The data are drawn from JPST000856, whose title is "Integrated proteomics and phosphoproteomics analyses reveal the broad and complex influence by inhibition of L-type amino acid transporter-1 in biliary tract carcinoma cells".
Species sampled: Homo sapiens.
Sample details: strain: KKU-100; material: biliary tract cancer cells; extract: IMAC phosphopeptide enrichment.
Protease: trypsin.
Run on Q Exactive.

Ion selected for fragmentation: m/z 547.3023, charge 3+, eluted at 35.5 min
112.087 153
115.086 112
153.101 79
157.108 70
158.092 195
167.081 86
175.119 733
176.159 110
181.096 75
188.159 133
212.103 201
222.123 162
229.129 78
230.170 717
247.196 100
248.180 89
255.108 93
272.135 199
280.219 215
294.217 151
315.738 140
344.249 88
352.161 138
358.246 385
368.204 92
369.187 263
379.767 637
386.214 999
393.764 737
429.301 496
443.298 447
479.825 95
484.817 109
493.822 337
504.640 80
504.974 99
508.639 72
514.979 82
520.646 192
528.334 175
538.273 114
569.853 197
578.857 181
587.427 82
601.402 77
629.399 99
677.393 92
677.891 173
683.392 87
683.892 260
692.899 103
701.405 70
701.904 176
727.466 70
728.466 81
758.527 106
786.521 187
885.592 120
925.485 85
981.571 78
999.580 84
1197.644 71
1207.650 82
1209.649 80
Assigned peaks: 112.087 -> immonium R-NH3, 157.108 -> y1-H2O, 158.092 -> y1-NH3, 175.119 -> y1, 212.103 -> int(PN), 230.170 -> intact tag, 272.135 -> y2-NH3, 294.217 -> b1++, 358.246 -> b3++, 368.204 -> y3-H2O, 369.187 -> y3-NH3, 386.214 -> y3, 393.764 -> b4++, 443.298 -> b5++, 484.817 -> b6-H2O++, 493.822 -> b6++, 528.334 -> b7-H3PO4++, 578.857 -> b8-H3PO4++, 587.427 -> b1, 758.527 -> a4, 786.521 -> b4, 885.592 -> b5
Sequences that fit: {"(+229.16)-K(+229.16)AGAVTS(+79.97)TPNR": "55%", "(+229.16)-K(+229.16)AGAVTST(+79.97)PNR": "25%", "(+229.16)-K(+229.16)AGAVT(+79.97)STPNR": "15%"}
The peaks do not settle the modification site.
Taxon: Homo sapiens; Observed mass: 1638.885 Da